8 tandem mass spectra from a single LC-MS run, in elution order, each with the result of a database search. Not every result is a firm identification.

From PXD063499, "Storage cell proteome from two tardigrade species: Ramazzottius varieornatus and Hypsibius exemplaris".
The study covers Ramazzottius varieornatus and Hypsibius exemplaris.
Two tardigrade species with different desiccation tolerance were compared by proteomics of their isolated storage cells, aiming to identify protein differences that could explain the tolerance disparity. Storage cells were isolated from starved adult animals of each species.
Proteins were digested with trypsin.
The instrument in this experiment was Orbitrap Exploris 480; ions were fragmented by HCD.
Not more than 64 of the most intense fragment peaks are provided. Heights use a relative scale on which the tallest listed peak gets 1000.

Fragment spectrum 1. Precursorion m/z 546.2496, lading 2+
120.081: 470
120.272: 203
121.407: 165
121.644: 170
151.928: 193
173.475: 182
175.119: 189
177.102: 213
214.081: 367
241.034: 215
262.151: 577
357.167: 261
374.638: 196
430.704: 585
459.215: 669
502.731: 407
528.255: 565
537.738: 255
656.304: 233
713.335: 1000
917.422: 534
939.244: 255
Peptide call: SSGFGQHESR, probability 0.98
Annotation:
ion	m/z
imm(F)	120.08
y1	175.12
b3-H2O	214.08
y2	262.15
y6^2	357.17
y7^2	430.70
y8^2	459.22
y9^2	502.73
y4	528.26
parent-NH3^2	537.74
y6	713.34
y8	917.42

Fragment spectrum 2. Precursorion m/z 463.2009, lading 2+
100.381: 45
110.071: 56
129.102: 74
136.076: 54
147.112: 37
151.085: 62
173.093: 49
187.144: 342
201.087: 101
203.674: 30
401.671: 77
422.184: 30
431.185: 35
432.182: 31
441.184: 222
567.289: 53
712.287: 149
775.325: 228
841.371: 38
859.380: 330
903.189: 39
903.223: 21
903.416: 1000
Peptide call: no peptide assigned

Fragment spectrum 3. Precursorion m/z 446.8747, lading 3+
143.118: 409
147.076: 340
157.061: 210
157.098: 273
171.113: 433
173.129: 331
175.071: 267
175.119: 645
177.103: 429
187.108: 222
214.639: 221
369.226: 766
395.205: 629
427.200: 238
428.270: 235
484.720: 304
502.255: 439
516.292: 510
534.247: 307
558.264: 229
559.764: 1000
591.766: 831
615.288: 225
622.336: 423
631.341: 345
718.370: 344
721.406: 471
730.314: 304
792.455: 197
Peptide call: GVDVDYM[+15.9949]DRPR, probability 0.85; or none of these, probability 0.15
Annotation:
ion	m/z
b2	157.10
y1	175.12
y3^2	214.64
y6-CH4SO^2	395.21
y6^2	427.20
y3	428.27
y7^2	484.72
y8-CH4SO^2	502.26
y8^2	534.25
y9-CH4SO^2	559.76
y9^2	591.77

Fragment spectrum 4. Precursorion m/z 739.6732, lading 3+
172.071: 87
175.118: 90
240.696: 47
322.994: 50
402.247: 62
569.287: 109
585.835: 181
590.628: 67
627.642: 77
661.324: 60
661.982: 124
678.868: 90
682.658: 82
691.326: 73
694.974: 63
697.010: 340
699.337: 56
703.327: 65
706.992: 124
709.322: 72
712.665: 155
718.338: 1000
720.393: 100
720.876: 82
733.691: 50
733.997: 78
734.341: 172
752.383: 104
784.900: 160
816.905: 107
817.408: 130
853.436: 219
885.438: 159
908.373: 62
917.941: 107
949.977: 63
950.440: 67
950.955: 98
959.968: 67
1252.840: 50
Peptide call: GNM[+15.9949]EHEM[+15.9949]GELRQELEQVR, probability 0.90
Annotation:
ion	m/z
b2	172.07
y1	175.12
y3	402.25
y9^2	585.84
y11^2	678.87
parent-CH4SO^3	718.34
parent-NH3^3	734.00
y12^2	752.38
y13-CH4SO^2	784.90
y13^2	816.91
y13^2 13C	817.41
y14-CH4SO^2	853.44
y14^2	885.44
b15^2	908.37

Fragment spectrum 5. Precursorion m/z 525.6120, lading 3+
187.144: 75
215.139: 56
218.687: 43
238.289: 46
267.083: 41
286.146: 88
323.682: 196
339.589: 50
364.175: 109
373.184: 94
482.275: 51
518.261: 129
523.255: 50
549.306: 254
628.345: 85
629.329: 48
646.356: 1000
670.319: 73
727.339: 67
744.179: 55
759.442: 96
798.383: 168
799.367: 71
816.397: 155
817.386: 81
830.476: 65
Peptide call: EKDPFQALPPGTFK, probability 0.90
Annotation:
ion	m/z
y6^2	323.68
b6-H2O^2	364.18
b6^2	373.18
y5	549.31
y6-H2O	628.35
y6-NH3	629.33
y6	646.36
b6-H2O	727.34
y7	759.44
b7-H2O	798.38
b7-NH3	799.37
b7	816.40
y8	830.48

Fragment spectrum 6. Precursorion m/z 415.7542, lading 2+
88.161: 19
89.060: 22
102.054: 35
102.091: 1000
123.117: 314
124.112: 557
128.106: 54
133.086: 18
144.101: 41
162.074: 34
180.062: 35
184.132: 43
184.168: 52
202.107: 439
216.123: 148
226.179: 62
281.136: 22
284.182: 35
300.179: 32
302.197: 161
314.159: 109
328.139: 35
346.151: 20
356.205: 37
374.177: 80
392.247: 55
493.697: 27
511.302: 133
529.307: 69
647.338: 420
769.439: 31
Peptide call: unassigned

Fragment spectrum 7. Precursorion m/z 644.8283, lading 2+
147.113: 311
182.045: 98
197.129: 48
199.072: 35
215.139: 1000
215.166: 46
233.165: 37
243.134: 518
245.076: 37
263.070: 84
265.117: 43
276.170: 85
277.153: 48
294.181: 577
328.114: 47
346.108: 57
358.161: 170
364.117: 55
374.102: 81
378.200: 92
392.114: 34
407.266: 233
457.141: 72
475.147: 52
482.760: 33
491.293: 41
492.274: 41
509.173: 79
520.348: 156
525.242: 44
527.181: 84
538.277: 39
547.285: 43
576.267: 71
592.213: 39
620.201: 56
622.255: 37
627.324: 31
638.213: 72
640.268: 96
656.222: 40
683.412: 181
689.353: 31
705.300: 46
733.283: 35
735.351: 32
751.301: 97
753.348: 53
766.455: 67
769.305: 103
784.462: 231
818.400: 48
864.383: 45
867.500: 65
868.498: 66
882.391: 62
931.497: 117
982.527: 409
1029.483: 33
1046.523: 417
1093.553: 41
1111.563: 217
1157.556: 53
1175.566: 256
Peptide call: IEDM[+15.9949]TYLIFK, probability 0.99
Annotation:
ion	m/z
y1	147.11
a2	215.14
b2	243.13
int ED	245.08
int DM[+15.9949]	263.07
int TY	265.12
y2-H2O	276.17
y2-NH3	277.15
y2	294.18
int DM[+15.9949]T-H2O	346.11
b3	358.16
int DM[+15.9949]T	364.12
int EDM[+15.9949]-H2O	374.10
int TYL	378.20
int EDM[+15.9949]	392.11
y3	407.27
y4	520.35
int DM[+15.9949]TY	527.18
y5	683.41
b6-H2O	751.30
y6-H2O	766.46
b6	769.31
y6	784.46
b7-H2O	864.38
y7-CH4SO	867.50
y7-CH4SO 13C	868.50
b7	882.39
y7	931.50
y8-CH4SO	982.53
y8	1046.52
y9-CH4SO	1111.56
y9-H2O	1157.56
y9	1175.57

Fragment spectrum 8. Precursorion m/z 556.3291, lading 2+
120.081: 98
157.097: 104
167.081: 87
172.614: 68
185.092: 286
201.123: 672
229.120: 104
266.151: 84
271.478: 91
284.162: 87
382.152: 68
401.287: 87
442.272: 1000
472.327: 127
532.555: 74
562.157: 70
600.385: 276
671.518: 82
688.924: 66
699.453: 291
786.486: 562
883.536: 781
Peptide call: DLPSVQALLR, probability 0.98
Annotation:
ion	m/z
int PS-CO	157.10
int PS-H2O	167.08
int PS	185.09
a2	201.12
b2	229.12
int PSV-H2O	266.15
int PSV	284.16
y3	401.29
y8^2	442.27
y4	472.33
y5	600.39
y6	699.45
y7	786.49
y8	883.54